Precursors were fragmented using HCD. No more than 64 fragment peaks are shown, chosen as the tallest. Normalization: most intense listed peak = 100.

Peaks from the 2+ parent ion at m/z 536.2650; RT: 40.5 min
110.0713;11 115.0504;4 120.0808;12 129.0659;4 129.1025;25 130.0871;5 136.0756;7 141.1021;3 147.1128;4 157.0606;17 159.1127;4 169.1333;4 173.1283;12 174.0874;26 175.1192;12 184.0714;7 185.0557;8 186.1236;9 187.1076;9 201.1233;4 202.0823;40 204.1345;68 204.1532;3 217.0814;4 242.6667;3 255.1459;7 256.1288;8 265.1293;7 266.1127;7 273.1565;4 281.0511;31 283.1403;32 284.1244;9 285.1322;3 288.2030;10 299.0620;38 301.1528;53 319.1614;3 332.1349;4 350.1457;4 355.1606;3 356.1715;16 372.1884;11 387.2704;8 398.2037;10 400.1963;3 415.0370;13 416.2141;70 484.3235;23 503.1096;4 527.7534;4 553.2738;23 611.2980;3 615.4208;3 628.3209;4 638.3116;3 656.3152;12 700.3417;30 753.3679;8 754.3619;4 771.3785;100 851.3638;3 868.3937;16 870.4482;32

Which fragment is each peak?
y1 at 147.1128, y2 at 204.1345, y3 at 319.1614, y4 at 416.2141, y5 at 553.2738, y6 at 700.3417, y7 at 771.3785, y8 at 870.4482, b2 at 202.0823, b3 at 301.1528, b4 at 372.1884, b6 at 656.3152, b7 at 753.3679, b8 at 868.3937, y1-H2O at 129.1025, y1-NH3 at 130.0871, y2-H2O at 186.1236, y2-NH3 at 187.1076, y4-H2O at 398.2037, b2-H2O at 184.0714, b2-NH3 at 185.0557, b3-H2O at 283.1403, b3-NH3 at 284.1244, b4-NH3 at 355.1606, b8-NH3 at 851.3638, a2 at 174.0874, a3 at 273.1565, a6 at 628.3209, p-NH3++ at 527.7534, int. FH at 285.1322, int. HPD at 350.1457, int. AFH at 356.1715, imm. H at 110.0713, imm. F at 120.0808

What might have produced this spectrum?
NSVAFHPDGK (secure, 99%)

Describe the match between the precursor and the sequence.
The computed m/z is 536.2645; the error is therefore +0.9 ppm.

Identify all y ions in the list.
y1, y2, y3, y4, y5, y6, y7 and y8.